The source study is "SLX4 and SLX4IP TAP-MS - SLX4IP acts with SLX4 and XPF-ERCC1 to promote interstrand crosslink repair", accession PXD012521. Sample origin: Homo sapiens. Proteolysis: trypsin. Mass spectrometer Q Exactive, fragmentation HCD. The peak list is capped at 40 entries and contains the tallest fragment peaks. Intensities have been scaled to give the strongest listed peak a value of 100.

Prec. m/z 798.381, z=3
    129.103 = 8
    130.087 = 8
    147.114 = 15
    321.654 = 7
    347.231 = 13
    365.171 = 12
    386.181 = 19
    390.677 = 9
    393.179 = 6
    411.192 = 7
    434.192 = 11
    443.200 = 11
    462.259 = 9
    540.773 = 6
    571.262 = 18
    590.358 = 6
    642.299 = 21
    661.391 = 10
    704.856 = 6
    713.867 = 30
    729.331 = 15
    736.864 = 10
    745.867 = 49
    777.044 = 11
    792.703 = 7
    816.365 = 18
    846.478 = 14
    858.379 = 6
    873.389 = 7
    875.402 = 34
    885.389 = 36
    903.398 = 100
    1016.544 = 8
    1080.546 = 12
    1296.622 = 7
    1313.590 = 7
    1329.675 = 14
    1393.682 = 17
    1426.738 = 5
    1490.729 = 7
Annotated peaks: {"y1+ +K": 147.114, "y3+ +SI": 347.231, "y4+ +D": 462.259, "y5+ +K": 590.358, "y6+ +A": 661.391, "y8+ +GQ": 846.478, "y10+ +SM(ox)": 1080.546, "y10++": 540.773, "y12+ +SE": 1296.622, "y13+ +P": 1393.682, "y14+ +P": 1490.729, "y14++": 745.867, "b3+ +RND": 386.181, "b4+ +G": 443.200, "b5+ +Q": 571.262, "b6+ +A": 642.299, "b6++": 321.654, "b7+ +S": 729.331, "b7++": 365.171, "b8+ +S": 816.365, "b9+ +S": 903.398, "b13+": 1313.590, "y1-H2O+": 129.103, "y1-NH3+": 130.087, "y10-CH4SO+": 1016.544, "y13-CH4SO+": 1329.675, "y14-CH4SO++": 713.867, "y14-H2O++": 736.864, "b9-H2O+": 885.389, "a9+": 875.402, "p-CH4SO+++": 777.044, "p-NH3+++": 792.703, "int PPSE": 411.192}
What it could be:
1) RNDGQASSSPPSESM(ox)GQAKDSIK - 99%
Monoisotopic mass: 2392.0925 Da
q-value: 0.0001
Protein: Protein SLX4IP (SLX4IP, Q5VYV7)
Residues the ladder does not order: R1-D3, S12-E13, S14-M15, G16-Q17, S21-I22